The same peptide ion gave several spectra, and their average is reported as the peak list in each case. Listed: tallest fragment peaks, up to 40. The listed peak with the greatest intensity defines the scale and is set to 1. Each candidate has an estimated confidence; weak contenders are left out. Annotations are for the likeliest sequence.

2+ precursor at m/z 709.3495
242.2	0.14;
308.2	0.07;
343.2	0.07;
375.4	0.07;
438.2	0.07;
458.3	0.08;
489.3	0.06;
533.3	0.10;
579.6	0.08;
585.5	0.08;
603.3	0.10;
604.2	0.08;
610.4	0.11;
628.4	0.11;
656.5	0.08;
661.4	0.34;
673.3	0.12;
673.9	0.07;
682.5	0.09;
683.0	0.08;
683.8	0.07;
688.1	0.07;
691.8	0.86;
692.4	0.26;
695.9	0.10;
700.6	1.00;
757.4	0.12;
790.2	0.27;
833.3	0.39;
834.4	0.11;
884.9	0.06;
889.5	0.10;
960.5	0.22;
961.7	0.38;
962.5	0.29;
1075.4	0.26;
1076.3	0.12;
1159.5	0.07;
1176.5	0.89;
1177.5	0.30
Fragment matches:
| m/z | ion |
|---|---|
| 375.4 | y3 +SLR |
| 489.3 | y4 +N |
| 603.3 | y5 +N |
| 833.3 | y7 +DD |
| 1075.4 | y9 +LE |
| 1176.5 | y10 +T |
| 242.2 | b2 +LQ |
| 343.2 | b3 +T |
| 585.5 | b5 +LE |
| 1159.5 | y10-NH3 |
| 438.2 | b4-H2O |
| 682.5 | b6-H2O |
| 700.6 | precursor-H2O(2+) |
| 834.4 | y7 iso1 |
| 1076.3 | y9 iso1 |
| 1177.5 | y10 iso1 |
Assignment: LQTLEDDNNSLR (confidence 0.99)
Molecular formula: C57H96N18O24
Monoisotopic mass: 1416.6845 Da
Matched intensity: 48%
Bond coverage: 6 of 11
Protein: Spindle pole body protein pcp1 (pcp1, Q92351)
Species: Schizosaccharomyces pombe
Residues the ladder does not order: L1-Q2, L4-E5, S10-R12

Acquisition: The sample was obtained from Schizosaccharomyces pombe. The spectra were recorded with CID fragmentation. Expect fragment mass errors of up to 0.5 m/z.